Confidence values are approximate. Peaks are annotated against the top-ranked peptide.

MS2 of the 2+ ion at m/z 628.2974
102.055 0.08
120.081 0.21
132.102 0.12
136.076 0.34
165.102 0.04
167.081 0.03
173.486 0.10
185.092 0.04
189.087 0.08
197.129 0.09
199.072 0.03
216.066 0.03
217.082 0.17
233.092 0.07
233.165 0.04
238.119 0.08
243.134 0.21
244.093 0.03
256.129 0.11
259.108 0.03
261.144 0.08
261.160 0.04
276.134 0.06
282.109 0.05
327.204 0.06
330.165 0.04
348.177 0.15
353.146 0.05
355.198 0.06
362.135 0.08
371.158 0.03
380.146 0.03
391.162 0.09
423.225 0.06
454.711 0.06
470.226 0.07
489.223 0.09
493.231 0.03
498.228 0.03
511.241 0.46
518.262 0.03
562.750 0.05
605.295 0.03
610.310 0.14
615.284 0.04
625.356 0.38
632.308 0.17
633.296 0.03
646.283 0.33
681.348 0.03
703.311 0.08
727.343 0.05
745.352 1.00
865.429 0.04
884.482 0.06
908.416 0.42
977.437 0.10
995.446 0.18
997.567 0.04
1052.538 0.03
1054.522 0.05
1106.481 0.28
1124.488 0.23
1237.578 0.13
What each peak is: 132.102 (y1 +L), 261.144 (y2 +E), 348.177 (y3 +S), 511.241 (y4 +Y), 610.310 (y5 +V), 681.348 (y6 +A), 865.429 (y8 +PS), 276.134 (b2 +FQ), 391.162 (b3 +D), 646.283 (b6 +PSA), 745.352 (b7 +V), 908.416 (b8 +Y), 995.446 (b9 +S), 1124.488 (b10 +E), 243.134 (y2-H2O), 330.165 (y3-H2O), 493.231 (y4-H2O), 259.108 (b2-NH3), 727.343 (b7-H2O), 977.437 (b9-H2O), 1106.481 (b10-H2O), 167.081 (int(PS-H2O)), 185.092 (int(PS)), 189.087 (int(SE-CO)), 199.072 (int(SE-H2O)), 217.082 (int(SE)), 238.119 (int(PSA-H2O)), 244.093 (int(QD)), 256.129 (int(PSA)), 355.198 (int(PSAV)), 362.135 (int(YSE-H2O)), 371.158 (int(DPSA)), 380.146 (int(YSE)), 518.262 (int(PSAVY)), 605.295 (int(PSAVYS)), 102.055 (immonium E), 120.081 (immonium F), 136.076 (immonium Y)
Candidates, best first:
  FQDPSAVYSEL 0.99
Formula: C57H82N12O20 | Precursor mass error: +2.7 ppm | Share of listed intensity explained: 74% | Cleavages seen: 8 of 10 | Protein: DmX-like protein 1 (DMXL1, Q9Y485) | Protein positions: 695-705 | Neutral mass: 1254.580 Da | Order not shown by the fragments: F1-Q2, P4-S5

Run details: This one is from Homo sapiens. Sample details: run type: fraction series; strain: SK-N-MC expressing HLA-A*02:01; material: cells; health: Ewing sarcoma; treatment: untreated; extract: HLA class I peptides (bb7.2 immunoprecipitation); fraction: 2. Enzyme: none (no digestion step). Instrument used: Orbitrap Fusion.